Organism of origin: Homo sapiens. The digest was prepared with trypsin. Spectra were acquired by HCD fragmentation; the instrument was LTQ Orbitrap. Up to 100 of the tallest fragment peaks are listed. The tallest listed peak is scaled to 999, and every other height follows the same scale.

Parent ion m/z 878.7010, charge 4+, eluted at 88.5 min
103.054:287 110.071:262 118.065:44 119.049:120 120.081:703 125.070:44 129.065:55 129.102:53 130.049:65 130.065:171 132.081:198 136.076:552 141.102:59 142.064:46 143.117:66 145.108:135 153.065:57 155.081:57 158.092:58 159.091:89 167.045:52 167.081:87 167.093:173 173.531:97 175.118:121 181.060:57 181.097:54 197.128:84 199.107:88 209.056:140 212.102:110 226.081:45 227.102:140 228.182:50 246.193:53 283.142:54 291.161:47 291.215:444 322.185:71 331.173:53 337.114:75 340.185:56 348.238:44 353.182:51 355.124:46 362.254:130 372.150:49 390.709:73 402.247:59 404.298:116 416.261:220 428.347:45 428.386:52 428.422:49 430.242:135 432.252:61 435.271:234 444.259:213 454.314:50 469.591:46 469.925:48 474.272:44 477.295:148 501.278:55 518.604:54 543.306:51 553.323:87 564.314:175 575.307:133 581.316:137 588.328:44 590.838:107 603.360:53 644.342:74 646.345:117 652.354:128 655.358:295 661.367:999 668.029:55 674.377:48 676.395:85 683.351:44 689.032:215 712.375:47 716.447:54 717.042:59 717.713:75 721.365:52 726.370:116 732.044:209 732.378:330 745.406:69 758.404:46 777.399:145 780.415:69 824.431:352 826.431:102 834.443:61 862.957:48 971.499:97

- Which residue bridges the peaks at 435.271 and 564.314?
  The match is glutamate (E): gap 129.043, residue mass 129.043.

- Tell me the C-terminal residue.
  It is arginine (R).

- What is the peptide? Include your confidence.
  (+144.10)-EGIHAQQK(+144.10)EPM(+15.99)IGVNQELAYFYPELFR (99%)

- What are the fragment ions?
  imm(H) at 110.071, imm(F) at 120.081, imm(Y) at 136.076, cleaved tag at 145.108, y1-NH3 at 158.092, y1 at 175.118, internal-EP-CO at 199.107, internal-EP at 227.102, b4 2+ at 291.161, y2 at 322.185, b2 at 331.173, internal-PEL at 340.185, internal-NQE at 372.150, b6 2+ at 390.709, internal-K(+144.10)E at 402.247, a3 at 416.261, y3 at 435.271, b3 at 444.259, b10 3+ at 469.591, b10 3+ 13C at 469.925, b11 3+ at 518.604, a4 at 553.323, y4 at 564.314, b13 3+ at 575.307, b4 at 581.316, b8 2+ at 590.838, y5-NH3 at 644.342, b15 3+ at 646.345, b5 at 652.354, b9 2+ at 655.358, y5 at 661.367, b16 3+ at 689.032, b17 3+ at 732.044, b17 3+ 13C at 732.378, b11 2+ at 777.399, b6 at 780.415, y6 at 824.431, y7 at 971.499

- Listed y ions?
  y1, y2, y3, y4, y5, y6 and y7.

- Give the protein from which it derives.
  Alpha-S1-casein (CSN1S1, P02662, Bos taurus), residues 140 to 166.

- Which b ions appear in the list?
  b2, b3, b4, b5, b6, b8, b9, b10, b11, b13, b15, b16 and b17.